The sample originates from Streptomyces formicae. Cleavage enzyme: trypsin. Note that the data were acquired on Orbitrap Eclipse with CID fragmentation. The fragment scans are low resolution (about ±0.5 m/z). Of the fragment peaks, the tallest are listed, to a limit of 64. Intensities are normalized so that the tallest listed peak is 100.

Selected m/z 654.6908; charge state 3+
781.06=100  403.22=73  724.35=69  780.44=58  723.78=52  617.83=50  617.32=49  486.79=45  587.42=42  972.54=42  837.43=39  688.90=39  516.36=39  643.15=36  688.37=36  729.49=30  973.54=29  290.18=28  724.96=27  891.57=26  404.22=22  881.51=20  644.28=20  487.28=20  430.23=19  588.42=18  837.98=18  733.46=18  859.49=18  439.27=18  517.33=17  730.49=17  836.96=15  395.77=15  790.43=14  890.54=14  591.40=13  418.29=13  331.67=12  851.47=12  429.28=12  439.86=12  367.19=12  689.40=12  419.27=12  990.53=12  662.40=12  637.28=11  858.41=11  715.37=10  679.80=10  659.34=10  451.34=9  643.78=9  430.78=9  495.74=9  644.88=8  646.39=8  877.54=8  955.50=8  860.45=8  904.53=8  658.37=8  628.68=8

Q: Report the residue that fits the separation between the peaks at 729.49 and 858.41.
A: For a gap of 128.92, the match is glutamate (E), with residue mass 129.04.

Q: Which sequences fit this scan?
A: (tmtpro)-ASQAAGSLNEAAAILDR
Match confidence: 0.99
Lower-ranked matches: none found

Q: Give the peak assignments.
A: 403.22 = y3, 724.35 = b13 2+, 780.44 = b14 2+, 617.32 = b10 2+, 486.79 = y9 2+, 587.42 = y5, 972.54 = y9, 837.43 = b15 2+, 516.36 = y4, 688.37 = b12 2+, 729.49 = y7, 973.54 = y9 iso1, 290.18 = y2, 404.22 = y3 iso1, 588.42 = y5 iso1, 733.46 = b5, 859.49 = b7-H2O, 517.33 = y4 iso1, 730.49 = y7 iso1, 790.43 = b6, 591.40 = b3, 990.53 = b8, 662.40 = b4, 858.41 = y8, 495.74 = b8 2+, 877.54 = b7, 658.37 = y6